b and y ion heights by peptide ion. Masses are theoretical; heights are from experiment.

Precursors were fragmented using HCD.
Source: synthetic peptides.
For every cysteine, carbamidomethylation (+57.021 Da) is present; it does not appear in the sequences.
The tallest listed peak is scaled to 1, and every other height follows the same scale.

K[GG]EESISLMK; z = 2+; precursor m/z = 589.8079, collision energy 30
ion 807.428: 1.000 [y7+]
ion 147.113: 0.750 [y1+]
ion 278.153: 0.600 [y2+]
ion 936.471: 0.560 [y8+]
ion 478.269: 0.430 [y4+]
ion 678.385: 0.350 [y6+]
ion 901.463: 0.290 [b7+]
ion 372.188: 0.220 [b2+]
ion 788.378: 0.180 [b6+]
ion 1032.503: 0.180 [b8+]
ion 391.237: 0.150 [y3+]
ion 501.230: 0.120 [b3+]
ion 701.346: 0.120 [b5+]
ion 591.353: 0.100 [y5+]
ion 394.693: 0.050 [b6++]
ion 588.262: 0.050 [b4+]

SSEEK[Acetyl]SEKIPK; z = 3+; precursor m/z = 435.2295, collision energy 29
ion 244.166: 1.000 [y2+]
ion 608.825: 0.410 [y10++]
ion 565.309: 0.300 [y9++]
ion 175.071: 0.270 [b2+]
ion 500.787: 0.230 [y8++]
ion 701.419: 0.220 [y6+]
ion 147.113: 0.200 [y1+]
ion 436.266: 0.180 [y7++]
ion 871.525: 0.100 [y7+]
ion 357.250: 0.070 [y3+]
ion 485.345: 0.070 [y4+]
ion 351.213: 0.050 [y6++]
ion 1000.567: 0.040 [y8+]
ion 614.387: 0.030 [y5+]
ion 603.262: 0.020 [b5+]

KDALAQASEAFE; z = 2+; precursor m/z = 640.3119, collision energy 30
ion 985.495: 1.000 [b10+]
ion 295.129: 0.930 [y2+]
ion 148.060: 0.630 [y1+]
ion 914.458: 0.390 [b9+]
ion 698.383: 0.200 [b7+]
ion 1132.563: 0.170 [b11+]
ion 428.250: 0.140 [b4+]
ion 499.287: 0.130 [b5+]
ion 627.346: 0.130 [b6+]
ion 457.733: 0.110 [b9++]
ion 785.415: 0.100 [b8+]
ion 493.251: 0.090 [b10++]
ion 366.166: 0.070 [y3+]
ion 315.166: 0.060 [b3+]
ion 244.129: 0.050 [b2+]
ion 393.211: 0.050 [b8++]
ion 349.695: 0.040 [b7++]
ion 314.177: 0.030 [b6++]
ion 495.209: 0.020 [y4+]
ion 582.241: 0.020 [y5+]
ion 653.278: 0.020 [y6+]
ion 781.336: 0.020 [y7+]

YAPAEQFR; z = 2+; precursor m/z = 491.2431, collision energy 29
ion 374.193: 1.000 [y6++]
ion 747.378: 0.610 [y6+]
ion 650.326: 0.370 [y5+]
ion 579.289: 0.240 [y4+]
ion 235.108: 0.090 [b2+]
ion 450.246: 0.070 [y3+]
ion 175.119: 0.050 [y1+]
ion 818.416: 0.040 [y7+]
ion 322.187: 0.020 [y2+]
ion 409.711: 0.020 [y7++]